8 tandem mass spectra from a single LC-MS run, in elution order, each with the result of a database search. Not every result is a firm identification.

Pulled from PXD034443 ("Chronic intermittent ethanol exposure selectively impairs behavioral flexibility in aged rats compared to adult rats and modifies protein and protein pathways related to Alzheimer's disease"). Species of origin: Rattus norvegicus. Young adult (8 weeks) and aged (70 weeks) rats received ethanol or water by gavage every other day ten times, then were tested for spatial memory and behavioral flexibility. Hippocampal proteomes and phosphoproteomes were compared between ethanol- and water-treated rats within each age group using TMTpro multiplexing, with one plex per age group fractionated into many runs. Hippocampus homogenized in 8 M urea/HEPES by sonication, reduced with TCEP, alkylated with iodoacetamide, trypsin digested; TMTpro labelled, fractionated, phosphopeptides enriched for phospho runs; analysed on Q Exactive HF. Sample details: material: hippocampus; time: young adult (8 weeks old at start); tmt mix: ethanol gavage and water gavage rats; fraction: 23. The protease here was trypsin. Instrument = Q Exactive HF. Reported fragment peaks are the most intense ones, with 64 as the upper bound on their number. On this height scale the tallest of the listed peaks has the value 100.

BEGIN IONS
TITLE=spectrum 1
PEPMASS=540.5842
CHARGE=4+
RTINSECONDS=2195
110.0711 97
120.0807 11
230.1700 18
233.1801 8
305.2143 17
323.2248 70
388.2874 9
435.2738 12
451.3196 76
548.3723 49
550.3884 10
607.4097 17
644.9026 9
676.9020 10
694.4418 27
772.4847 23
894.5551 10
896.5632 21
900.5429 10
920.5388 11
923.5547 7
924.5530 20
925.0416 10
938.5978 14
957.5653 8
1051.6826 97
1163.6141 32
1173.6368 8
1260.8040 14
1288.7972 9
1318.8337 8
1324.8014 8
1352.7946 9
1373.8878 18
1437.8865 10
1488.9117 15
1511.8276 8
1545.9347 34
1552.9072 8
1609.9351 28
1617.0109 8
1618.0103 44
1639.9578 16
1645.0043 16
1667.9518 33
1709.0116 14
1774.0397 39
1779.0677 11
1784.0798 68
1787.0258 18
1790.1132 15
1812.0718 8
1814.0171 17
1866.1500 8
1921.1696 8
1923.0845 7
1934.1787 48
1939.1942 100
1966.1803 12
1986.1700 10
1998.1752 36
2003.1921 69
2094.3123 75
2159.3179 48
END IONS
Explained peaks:
m/z 451.3196: y1 +K(+304.21)
m/z 550.3884: y2 +V
m/z 607.4097: y3 +G
m/z 694.4418: y4 +S
m/z 1352.7946: b6
m/z 676.9020: b6^2
m/z 1552.9072: b8 +IS
m/z 1609.9351: b9 +G
m/z 1709.0116: b10 +V
m/z 1288.7972: b6-CH4SO
m/z 1488.9117: b8-CH4SO
m/z 1545.9347: b9-CH4SO
m/z 1645.0043: b10-CH4SO
m/z 1324.8014: a6
m/z 2159.3179: p
m/z 305.2143: cleaved tag
Matches:
1. (+304.21)-K(+304.21)RPM(+15.99)SQISGVK(+304.21) [0.90]

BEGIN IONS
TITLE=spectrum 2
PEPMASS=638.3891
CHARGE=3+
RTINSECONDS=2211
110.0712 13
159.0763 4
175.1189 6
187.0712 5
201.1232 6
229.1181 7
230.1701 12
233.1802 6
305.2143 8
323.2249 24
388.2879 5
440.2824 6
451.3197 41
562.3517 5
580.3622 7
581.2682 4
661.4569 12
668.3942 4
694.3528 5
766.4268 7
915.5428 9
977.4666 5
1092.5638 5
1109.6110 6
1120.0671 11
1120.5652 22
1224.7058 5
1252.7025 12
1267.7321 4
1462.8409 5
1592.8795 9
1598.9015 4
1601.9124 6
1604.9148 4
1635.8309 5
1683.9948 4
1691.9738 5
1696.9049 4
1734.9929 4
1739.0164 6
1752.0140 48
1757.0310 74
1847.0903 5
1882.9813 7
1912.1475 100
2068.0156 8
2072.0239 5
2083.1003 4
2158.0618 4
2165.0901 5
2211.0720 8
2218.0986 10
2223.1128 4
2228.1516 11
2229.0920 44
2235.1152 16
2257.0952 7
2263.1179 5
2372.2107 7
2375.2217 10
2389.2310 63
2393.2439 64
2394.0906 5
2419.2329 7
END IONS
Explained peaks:
m/z 451.3197: y1 +K(+304.21)
m/z 661.4569: y3 +PL
m/z 1252.7025: b5
m/z 1462.8409: b7 +PL
m/z 1224.7058: a5
m/z 305.2143: cleaved tag
Matches:
1. (+304.21)-EEEK(+304.21)QPLK(+304.21) [0.80]

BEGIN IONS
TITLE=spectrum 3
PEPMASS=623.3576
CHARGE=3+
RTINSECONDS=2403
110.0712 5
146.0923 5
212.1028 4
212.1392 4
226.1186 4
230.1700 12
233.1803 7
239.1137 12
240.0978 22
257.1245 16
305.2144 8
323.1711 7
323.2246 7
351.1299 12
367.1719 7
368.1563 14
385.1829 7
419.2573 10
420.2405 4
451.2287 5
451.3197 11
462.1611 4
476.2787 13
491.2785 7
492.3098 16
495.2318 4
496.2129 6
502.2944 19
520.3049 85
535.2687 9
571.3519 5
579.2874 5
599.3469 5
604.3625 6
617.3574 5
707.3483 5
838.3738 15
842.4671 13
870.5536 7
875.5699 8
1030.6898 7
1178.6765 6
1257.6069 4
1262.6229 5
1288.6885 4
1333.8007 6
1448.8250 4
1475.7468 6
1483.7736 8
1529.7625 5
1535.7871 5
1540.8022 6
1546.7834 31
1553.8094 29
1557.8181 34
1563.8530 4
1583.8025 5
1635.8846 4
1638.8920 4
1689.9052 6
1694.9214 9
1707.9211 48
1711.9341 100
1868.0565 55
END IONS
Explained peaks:
m/z 451.3197: y1 +K(+304.21)
m/z 1030.6898: y3 +FK(+304.21)
m/z 1333.8007: y6 +STD
m/z 1448.8250: y7 +D
m/z 420.2405: b1 +(+304.21)-D
m/z 535.2687: b2 +D
m/z 838.3738: b5 +STD
m/z 617.3574: p-H2O^3
m/z 1868.0565: p
m/z 305.2144: cleaved tag
Matches:
1. (+304.21)-DDSTDFK(+304.21)K(+304.21) [0.90]

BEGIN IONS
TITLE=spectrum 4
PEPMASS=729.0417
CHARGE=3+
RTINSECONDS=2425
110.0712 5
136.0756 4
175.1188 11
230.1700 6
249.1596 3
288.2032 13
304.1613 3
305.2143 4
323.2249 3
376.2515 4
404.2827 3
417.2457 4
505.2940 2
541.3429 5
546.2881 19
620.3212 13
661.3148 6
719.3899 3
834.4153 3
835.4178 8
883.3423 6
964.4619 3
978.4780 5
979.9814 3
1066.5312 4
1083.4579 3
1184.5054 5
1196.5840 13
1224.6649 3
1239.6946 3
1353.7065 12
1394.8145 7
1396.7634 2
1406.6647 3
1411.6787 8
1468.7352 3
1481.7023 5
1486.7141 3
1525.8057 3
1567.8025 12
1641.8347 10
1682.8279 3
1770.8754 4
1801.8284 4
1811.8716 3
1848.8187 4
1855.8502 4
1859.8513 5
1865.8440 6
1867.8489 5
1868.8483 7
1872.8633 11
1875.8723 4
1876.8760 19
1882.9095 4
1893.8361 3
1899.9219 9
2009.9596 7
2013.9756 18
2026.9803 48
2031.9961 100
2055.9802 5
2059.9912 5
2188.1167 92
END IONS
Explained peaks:
m/z 175.1188: y1 +R
m/z 288.2032: y2 +L
m/z 417.2457: y3 +E
m/z 546.2881: y4 +E
m/z 661.3148: y5 +D
m/z 376.2515: b1 +(+304.21)-A
m/z 505.2940: b2 +E
m/z 620.3212: b3 +D
m/z 719.3899: b4 +V
m/z 834.4153: b5 +D
m/z 305.2143: cleaved tag
Matches:
1. (+304.21)-AEDVDEK(+304.21)EDEELR [0.90]

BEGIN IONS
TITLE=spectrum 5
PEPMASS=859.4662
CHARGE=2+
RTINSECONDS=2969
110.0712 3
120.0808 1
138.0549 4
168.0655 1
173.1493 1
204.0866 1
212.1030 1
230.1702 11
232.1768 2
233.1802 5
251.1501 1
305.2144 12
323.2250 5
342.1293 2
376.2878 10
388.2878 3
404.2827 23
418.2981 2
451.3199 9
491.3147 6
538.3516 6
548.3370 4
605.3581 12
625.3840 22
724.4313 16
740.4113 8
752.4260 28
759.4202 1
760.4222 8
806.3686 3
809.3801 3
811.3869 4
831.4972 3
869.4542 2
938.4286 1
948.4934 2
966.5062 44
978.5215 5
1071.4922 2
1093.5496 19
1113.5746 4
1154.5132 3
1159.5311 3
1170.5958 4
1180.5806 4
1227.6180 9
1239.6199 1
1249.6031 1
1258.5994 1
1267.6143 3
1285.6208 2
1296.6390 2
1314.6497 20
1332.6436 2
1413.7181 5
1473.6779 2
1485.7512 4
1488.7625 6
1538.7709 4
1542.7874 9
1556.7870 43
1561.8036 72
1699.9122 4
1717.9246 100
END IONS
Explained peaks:
m/z 451.3199: y1 +K(+304.21)
m/z 538.3516: y2 +S
m/z 625.3840: y3 +S
m/z 740.4113: y4 +D
m/z 869.4542: y5 +E
m/z 966.5062: y6 +P
m/z 1113.5746: y7 +F
m/z 1170.5958: y8 +G
m/z 1227.6180: y9 +G
m/z 1314.6497: y10 +S
m/z 404.2827: b1 +(+304.21)-V
m/z 491.3147: b2 +S
m/z 548.3370: b3 +G
m/z 605.3581: b4 +G
m/z 752.4260: b5 +F
m/z 978.5215: b7 +PE
m/z 1093.5496: b8 +D
m/z 1180.5806: b9 +S
m/z 1267.6143: b10 +S
m/z 948.4934: y6-H2O
m/z 1296.6390: y10-H2O
m/z 1249.6031: b10-H2O
m/z 376.2878: a1
m/z 724.4313: a5
m/z 1239.6199: a10
m/z 1717.9246: p
m/z 342.1293: int. PED
m/z 120.0808: Imm-F
m/z 305.2144: cleaved tag
Matches:
1. (+304.21)-VSGGFPEDSSK(+304.21) [0.99]

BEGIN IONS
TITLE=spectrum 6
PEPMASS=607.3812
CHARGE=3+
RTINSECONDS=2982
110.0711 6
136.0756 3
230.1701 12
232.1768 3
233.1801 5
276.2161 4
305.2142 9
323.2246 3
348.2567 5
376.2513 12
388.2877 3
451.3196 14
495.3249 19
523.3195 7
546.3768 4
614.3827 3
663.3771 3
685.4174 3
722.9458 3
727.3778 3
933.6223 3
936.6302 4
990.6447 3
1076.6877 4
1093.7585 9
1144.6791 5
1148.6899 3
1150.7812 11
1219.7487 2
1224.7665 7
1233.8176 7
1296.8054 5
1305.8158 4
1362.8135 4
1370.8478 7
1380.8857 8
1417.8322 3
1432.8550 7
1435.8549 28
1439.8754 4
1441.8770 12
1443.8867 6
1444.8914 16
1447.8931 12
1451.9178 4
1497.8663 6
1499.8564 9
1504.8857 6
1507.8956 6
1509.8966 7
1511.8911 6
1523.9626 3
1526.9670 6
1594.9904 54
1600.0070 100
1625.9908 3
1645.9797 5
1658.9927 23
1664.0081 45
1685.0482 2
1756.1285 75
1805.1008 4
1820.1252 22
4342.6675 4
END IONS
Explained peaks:
m/z 451.3196: y1 +K(+304.21)
m/z 1093.7585: y4 +PLK(+304.21)
m/z 1150.7812: y5 +G
m/z 1444.8914: y7 +FM(+15.99)
m/z 722.9458: y7^2
m/z 376.2513: b1 +(+304.21)-A
m/z 523.3195: b2 +F
m/z 727.3778: b4 +M(+15.99)G
m/z 685.4174: b7^2 +PLK(+304.21)
m/z 1233.8176: y6-CH4SO
m/z 1380.8857: y7-CH4SO
m/z 663.3771: b4-CH4SO
m/z 1305.8158: b7-CH4SO
m/z 348.2567: a1
m/z 495.3249: a2
m/z 1820.1252: p
m/z 305.2142: cleaved tag
Matches:
1. (+304.21)-AFM(+15.99)GPLK(+304.21)K(+304.21) [0.90]

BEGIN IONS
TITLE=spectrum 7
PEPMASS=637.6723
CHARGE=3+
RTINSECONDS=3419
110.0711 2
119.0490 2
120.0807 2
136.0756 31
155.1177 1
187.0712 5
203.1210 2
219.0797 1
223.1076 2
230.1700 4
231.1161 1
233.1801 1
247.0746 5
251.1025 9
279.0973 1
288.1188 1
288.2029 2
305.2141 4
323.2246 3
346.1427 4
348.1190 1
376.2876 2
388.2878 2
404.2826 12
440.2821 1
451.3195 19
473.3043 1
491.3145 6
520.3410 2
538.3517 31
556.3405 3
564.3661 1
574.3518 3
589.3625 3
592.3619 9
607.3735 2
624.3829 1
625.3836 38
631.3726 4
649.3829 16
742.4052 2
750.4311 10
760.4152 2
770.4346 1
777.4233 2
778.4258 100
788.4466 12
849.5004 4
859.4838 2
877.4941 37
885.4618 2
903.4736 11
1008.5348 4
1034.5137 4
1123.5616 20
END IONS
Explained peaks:
m/z 451.3195: y1 +K(+304.21)
m/z 538.3517: y2 +S
m/z 625.3836: y3 +S
m/z 788.4466: y4 +Y
m/z 903.4736: y5 +D
m/z 1034.5137: y6 +M
m/z 404.2826: b1 +(+304.21)-V
m/z 491.3145: b2 +S
m/z 592.3619: b3 +T
m/z 649.3829: b4 +G
m/z 778.4258: b5 +E
m/z 877.4941: b6 +V
m/z 1008.5348: b7 +M
m/z 1123.5616: b8 +D
m/z 520.3410: y2-H2O
m/z 607.3735: y3-H2O
m/z 770.4346: y4-H2O
m/z 885.4618: y5-H2O
m/z 473.3043: b2-H2O
m/z 574.3518: b3-H2O
m/z 631.3726: b4-H2O
m/z 760.4152: b5-H2O
m/z 859.4838: b6-H2O
m/z 376.2876: a1
m/z 564.3661: a3
m/z 750.4311: a5
m/z 849.5004: a6
m/z 187.0712: int. GE
m/z 203.1210: int. VM-CO
m/z 219.0797: int. MD-CO
m/z 223.1076: int. YS-CO
m/z 231.1161: int. VM
m/z 247.0746: int. MD
m/z 251.1025: int. YS
m/z 279.0973: int. DY
m/z 288.1188: int. TGE
m/z 346.1427: int. VMD
m/z 136.0756: Imm-Y
m/z 305.2141: cleaved tag
Matches:
1. (+304.21)-VSTGEVMDYSSK(+304.21) [0.99]

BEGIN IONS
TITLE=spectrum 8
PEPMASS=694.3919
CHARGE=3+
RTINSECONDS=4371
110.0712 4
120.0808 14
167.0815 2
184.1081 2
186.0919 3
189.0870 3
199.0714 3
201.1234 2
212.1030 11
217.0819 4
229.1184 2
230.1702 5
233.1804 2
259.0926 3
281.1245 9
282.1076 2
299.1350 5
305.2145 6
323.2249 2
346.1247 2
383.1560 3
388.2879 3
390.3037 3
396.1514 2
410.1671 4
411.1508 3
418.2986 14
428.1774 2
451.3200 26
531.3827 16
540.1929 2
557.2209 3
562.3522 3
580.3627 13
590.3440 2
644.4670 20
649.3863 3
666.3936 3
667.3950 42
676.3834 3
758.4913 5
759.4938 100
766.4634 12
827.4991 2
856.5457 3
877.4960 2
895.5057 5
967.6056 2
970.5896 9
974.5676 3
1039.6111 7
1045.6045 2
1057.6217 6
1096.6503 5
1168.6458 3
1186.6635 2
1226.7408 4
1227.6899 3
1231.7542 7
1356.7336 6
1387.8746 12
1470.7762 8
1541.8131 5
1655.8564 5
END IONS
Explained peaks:
m/z 451.3200: y1 +K(+304.21)
m/z 580.3627: y2 +E
m/z 667.3950: y3 +S
m/z 766.4634: y4 +V
m/z 895.5057: y5 +E
m/z 418.2986: b1 +(+304.21)-I
m/z 531.3827: b2 +L
m/z 644.4670: b3 +L
m/z 759.4938: b4 +D
m/z 856.5457: b5 +P
m/z 970.5896: b6 +N
m/z 1057.6217: b7 +S
m/z 1186.6635: b8 +E
m/z 562.3522: y2-H2O
m/z 649.3863: y3-H2O
m/z 877.4960: y5-H2O
m/z 1039.6111: b7-H2O
m/z 1168.6458: b8-H2O
m/z 390.3037: a1
m/z 184.1081: int. PN-CO
m/z 189.0870: int. SE-CO
m/z 199.0714: int. SE-H2O
m/z 201.1234: int. LD-CO
m/z 212.1030: int. PN
m/z 217.0819: int. SE
m/z 229.1184: int. LD
m/z 259.0926: int. EE
m/z 281.1245: int. PNS-H2O
m/z 299.1350: int. PNS
m/z 346.1247: int. SEE
m/z 428.1774: int. PNSE
m/z 557.2209: int. PNSEE
m/z 305.2145: cleaved tag
Matches:
1. (+304.21)-ILLDPNSEEVSEK(+304.21) [0.99]